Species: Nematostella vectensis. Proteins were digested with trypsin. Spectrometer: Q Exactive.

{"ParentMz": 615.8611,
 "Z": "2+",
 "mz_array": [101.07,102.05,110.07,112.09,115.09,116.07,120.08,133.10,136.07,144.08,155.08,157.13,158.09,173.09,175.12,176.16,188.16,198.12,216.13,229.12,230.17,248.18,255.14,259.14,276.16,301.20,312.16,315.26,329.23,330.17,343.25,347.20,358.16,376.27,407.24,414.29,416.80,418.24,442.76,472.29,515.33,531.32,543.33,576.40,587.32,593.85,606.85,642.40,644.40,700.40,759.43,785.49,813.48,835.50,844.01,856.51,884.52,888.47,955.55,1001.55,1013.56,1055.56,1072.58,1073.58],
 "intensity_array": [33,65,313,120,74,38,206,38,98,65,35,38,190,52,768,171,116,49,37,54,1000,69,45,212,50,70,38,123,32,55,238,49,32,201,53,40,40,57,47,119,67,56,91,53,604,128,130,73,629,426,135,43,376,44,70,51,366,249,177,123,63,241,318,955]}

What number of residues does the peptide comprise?
A total of 9 residues.

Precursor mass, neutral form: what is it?
It is 1229.708 Da, since (m/z − 1.00728) × 2 gives that value.

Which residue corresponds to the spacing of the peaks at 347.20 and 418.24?
Spacing 71.04 -> alanine (A), residue mass 71.04.

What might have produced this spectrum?
[+229.1629]-LEDLLAATR
Probability correct: 99%
Could also be: none close

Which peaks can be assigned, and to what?
230.17 [whole tag], 175.12 [y1], 644.40 [y6], 587.32 [b3], 700.40 [b4], 813.48 [b5], 884.52 [b6], 888.47 [y8], 343.25 [b1], 259.14 [y2-NH3], 158.09 [y1-NH3], 955.55 [b7], 759.43 [y7], 606.85 [precursor-H2O++], 315.26 [a1], 112.09 [imm R-NH3], 472.29 [b2], 102.05 [imm E], 418.24 [y4], 531.32 [y5], 330.17 [y3-NH3], 229.12 [int DL], 173.09 [int AT], 276.16 [y2], 347.20 [y3], 785.49 [a5], 155.08 [int AT-H2O], 358.16 [int EDL]

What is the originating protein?
Uncharacterized protein (NEMVEDRAFT_v1g232574, A7S1K8), residues 80 to 88.